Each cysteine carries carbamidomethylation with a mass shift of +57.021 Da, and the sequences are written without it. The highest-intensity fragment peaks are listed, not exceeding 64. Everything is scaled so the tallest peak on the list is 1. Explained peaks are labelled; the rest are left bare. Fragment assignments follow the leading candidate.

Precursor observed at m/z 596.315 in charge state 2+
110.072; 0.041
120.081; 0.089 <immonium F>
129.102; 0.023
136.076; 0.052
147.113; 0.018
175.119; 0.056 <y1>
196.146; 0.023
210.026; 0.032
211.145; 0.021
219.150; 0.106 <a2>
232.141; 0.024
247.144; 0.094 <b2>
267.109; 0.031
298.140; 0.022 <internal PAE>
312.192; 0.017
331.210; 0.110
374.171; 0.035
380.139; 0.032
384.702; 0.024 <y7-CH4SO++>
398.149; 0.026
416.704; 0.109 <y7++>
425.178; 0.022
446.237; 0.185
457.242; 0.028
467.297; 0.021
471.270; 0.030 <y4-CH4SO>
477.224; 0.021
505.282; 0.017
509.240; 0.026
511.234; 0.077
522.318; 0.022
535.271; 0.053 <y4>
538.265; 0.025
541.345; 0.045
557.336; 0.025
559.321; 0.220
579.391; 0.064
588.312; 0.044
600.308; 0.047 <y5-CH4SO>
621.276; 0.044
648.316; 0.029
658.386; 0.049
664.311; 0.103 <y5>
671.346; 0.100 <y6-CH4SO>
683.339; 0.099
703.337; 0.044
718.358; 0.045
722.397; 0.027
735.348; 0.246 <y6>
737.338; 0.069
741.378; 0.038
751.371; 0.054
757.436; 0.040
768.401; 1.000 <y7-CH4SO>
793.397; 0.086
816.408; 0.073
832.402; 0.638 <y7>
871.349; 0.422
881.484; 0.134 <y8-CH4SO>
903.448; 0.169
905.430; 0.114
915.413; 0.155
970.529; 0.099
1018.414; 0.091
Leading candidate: FVIPAEVM[Oxidation]NR
Confidence: 99%
Modifications: oxidation on M8
Share of listed intensity explained: 48%
Backbone bonds with an ion: 6 of 9
Measured neutral mass: 1190.615 Da
Order not shown by the fragments: F1-V2, V7-N9

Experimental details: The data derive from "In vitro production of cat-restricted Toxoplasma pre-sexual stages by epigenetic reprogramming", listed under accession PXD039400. Species listed for the study: Homo sapiens and Toxoplasma gondii RH. Conditions of this sample: strain: RH AP2XII-1 mAID / AP2XI-2 mAID; material: infected human foreskin fibroblast cells; genotype: AP2XII-1 and AP2XI-2 conditional double knockdown (auxin-inducible degron); treatment: indole-3-acetic acid (AP2 depletion); time: 48 h; medium: DMEM with 10% fetal bovine serum. Enzyme: trypsin. Mass spectrometer used: Q Exactive HF.